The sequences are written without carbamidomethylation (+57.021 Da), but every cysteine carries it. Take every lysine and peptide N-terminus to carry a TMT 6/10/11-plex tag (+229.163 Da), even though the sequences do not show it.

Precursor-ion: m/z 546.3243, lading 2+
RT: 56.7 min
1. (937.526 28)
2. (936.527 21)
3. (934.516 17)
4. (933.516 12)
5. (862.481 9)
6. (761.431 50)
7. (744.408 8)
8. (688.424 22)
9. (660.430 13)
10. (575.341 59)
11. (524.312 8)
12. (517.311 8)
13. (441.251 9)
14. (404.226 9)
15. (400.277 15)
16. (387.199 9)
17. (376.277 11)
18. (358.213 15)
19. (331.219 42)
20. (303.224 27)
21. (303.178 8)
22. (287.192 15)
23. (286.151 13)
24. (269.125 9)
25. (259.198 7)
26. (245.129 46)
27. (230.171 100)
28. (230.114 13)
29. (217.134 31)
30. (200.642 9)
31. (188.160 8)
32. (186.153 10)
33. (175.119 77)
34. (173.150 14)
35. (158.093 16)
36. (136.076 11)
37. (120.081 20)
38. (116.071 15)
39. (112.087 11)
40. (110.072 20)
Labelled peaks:
mz,ion
112.087,imm. R-NH3
120.081,imm. F
158.093,y1-NH3
175.119,y1
217.134,internal PF-CO
230.114,internal TQ
230.171,intact tag
245.129,internal PF
286.151,y2-NH3
303.178,y2
303.224,a1
331.219,b1
358.213,internal PFL
387.199,y3-NH3
400.277,a2
404.226,y3
517.311,y4
575.341,b3
660.430,a4
688.424,b4
744.408,y6-NH3
761.431,y6
Interpretation: TPFLTQR (99%)
Modified residues: only the fixed ones
Theoretical neutral mass: 1090.6338 Da
Intensity explained: 72%
Backbone bonds with an ion: 5 of 6
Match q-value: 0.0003
Species: Drosophila melanogaster
Precursor neutral mass: 1090.634 Da
Residues whose order the peaks leave open: P2-F3

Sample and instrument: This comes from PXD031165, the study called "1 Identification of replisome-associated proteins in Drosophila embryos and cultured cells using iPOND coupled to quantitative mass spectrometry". The sample material stems from Drosophila melanogaster. Sample conditions: extract: iPOND streptavidin pull-down of EdU-labelled nascent chromatin; multiplexed conditions: EdU pulse and thymidine chase replicates. The protease here was trypsin. Dissociation method: HCD.